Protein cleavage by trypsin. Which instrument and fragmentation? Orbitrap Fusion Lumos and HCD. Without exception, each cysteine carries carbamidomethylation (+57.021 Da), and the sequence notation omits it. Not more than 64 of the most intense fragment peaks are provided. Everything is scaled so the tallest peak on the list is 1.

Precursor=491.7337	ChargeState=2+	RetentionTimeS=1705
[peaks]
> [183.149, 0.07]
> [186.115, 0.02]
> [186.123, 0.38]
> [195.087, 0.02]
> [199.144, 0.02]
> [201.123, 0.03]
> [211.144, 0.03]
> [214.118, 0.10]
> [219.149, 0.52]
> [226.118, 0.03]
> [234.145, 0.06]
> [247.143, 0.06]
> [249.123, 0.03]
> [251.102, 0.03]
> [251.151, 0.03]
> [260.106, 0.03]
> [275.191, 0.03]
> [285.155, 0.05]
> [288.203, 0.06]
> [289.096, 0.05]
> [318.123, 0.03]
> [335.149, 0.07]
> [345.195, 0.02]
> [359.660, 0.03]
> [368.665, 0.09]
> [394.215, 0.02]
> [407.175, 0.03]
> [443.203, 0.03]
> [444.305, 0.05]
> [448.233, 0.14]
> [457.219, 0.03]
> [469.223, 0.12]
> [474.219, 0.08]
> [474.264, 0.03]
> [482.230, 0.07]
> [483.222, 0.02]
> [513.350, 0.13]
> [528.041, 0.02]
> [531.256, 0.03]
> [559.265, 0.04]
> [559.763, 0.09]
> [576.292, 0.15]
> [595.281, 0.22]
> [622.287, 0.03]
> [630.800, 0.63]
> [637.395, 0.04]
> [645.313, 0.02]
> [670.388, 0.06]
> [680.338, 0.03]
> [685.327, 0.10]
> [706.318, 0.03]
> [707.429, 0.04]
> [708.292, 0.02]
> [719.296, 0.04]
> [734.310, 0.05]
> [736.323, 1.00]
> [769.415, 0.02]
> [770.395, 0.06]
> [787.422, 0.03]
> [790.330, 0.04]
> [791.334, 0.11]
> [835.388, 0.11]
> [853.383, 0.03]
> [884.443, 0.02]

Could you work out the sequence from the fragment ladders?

The neutral mass of the precursor (m/z 491.7337, 2+) is 981.453 Da.

Here is the y series, read from the C-terminus and starting from water plus a proton (19.018):
y2 335.149: +316.131 = a gap, perhaps C(+57.02) + R
y3 448.233: +113.084 = L/I
y4 576.292: +128.059 = Q
y5 736.323: +160.031 = C(+57.02)
y6 835.388: +99.065 = V
Subtracting the last y ion from MH+: 147.07 = F

The b series is read from the N-terminus and starts from a proton (1.007):
b2 247.143: +246.136 = a gap, perhaps F + V
b3 407.175: +160.032 = C(+57.02)

These singly charged ions give only part of the sequence: FVCQL<316.131>. L is written for L/I.

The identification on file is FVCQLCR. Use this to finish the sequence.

- C(+57.02)R: calculated 316.132, observed 316.131
The whole peptide comes to 981.452 Da, against 981.453 measured.

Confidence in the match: confident, 99%
Peak annotations:
m/z 736.323: y5
m/z 219.149: a2
m/z 576.292: y4
m/z 448.233: y3
m/z 835.388: y6
m/z 368.665: y5^2
m/z 335.149: y2
m/z 247.143: b2
m/z 289.096: CQ internal
m/z 719.296: y5-NH3
m/z 559.265: y4-NH3
m/z 790.330: b6-H2O
m/z 260.106: VC internal
m/z 407.175: b3
m/z 318.123: y2-NH3
m/z 483.222: precursor-NH3^2